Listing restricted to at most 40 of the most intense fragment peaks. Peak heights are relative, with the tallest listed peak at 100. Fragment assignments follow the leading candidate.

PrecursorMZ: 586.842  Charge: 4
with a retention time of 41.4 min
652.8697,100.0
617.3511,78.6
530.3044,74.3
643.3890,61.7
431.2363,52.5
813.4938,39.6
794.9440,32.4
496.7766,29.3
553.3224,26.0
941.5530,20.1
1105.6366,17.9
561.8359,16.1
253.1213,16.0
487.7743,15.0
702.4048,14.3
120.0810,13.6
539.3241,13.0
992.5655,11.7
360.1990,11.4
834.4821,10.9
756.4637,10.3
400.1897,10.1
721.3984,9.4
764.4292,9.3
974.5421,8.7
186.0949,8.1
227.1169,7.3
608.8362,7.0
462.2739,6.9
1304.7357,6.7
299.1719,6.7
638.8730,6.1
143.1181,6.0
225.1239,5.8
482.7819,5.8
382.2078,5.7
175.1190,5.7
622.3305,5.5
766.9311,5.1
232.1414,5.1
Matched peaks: 652.8697 -> b_12(2+); 617.3511 -> b_11(2+); 530.3044 -> y_5; 643.3890 -> y_6; 431.2363 -> y_4; 813.4938 -> y_8; 794.9440 -> b_15(2+); 496.7766 -> b_9(2+); 553.3224 -> b_10(2+); 941.5530 -> y_9; 1105.6366 -> b_10; 487.7743 -> b_9-18(2+); 702.4048 -> b_13(2+); 360.1990 -> y_3; 834.4821 -> b_7; 721.3984 -> b_6; 974.5421 -> b_9-18; 608.8362 -> b_11-17(2+); 1304.7357 -> b_12; 299.1719 -> internal QAV; 175.1190 -> y_1; 622.3305 -> b_5; 232.1414 -> y_2
Interpretation: LDAHK[Carbamidomethyl]VLSALQAVQGLLVAQGR
Est. probability: 30%
Close rivals: LDAH[Carbamidomethyl]KVLSALQAVQGLLVAQGR (30%); [Carbamidomethyl]-LDAHKVLSALQAVQGLLVAQGR (10%); LD[Carbamidomethyl]AHKVLSALQAVQGLLVAQGR (5%)

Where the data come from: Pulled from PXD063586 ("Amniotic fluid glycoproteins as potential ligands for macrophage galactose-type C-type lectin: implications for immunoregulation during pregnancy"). organism=Homo sapiens. Sample conditions: material: amniotic fluid. Digestion enzyme: trypsin. Instrument for these spectra: Orbitrap Exploris 480.